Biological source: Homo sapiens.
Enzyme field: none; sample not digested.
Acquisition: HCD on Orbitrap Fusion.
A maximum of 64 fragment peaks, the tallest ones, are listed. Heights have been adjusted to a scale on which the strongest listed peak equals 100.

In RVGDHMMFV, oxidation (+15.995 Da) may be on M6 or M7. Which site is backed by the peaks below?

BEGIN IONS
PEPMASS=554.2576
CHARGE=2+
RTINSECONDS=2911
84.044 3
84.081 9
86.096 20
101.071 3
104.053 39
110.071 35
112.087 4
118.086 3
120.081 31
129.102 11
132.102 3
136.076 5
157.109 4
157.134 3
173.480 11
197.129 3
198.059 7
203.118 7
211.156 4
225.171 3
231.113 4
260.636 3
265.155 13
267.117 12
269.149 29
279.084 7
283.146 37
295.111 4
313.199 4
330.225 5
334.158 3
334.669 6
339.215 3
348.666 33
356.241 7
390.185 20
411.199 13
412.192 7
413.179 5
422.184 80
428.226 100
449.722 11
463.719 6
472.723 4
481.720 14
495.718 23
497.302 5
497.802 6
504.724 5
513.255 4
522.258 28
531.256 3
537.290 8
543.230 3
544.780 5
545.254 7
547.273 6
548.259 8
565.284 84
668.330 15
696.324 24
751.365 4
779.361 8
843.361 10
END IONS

The site of modification is M7; the peptide is RVGDHMM(+15.99)FV. The modification must be on M7, not on M6, to fit b6 2+ at 348.666, y3 at 412.192 and b6 at 696.324.

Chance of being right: 0.99
Fragment matches:
104.053 → immonium M
110.071 → immonium H
112.087 → immonium R-NH3
118.086 → y1
120.081 → immonium F
265.155 → y2
267.117 → internal-M(+15.99)F-CO
279.084 → internal-MM(+15.99)
283.146 → b5 2+
295.111 → internal-M(+15.99)F
313.199 → b3
348.666 → b6 2+
411.199 → b4-NH3
412.192 → y3
413.179 → b7-H2O 2+
422.184 → b7 2+
428.226 → b4
495.718 → b8 2+
522.258 → precursor-CH4SO 2+
537.290 → a5
543.230 → y4
545.254 → precursor-H2O 2+
547.273 → b5-H2O
548.259 → b5-NH3
565.284 → b5
668.330 → a6
696.324 → b6
779.361 → b7-CH4SO
843.361 → b7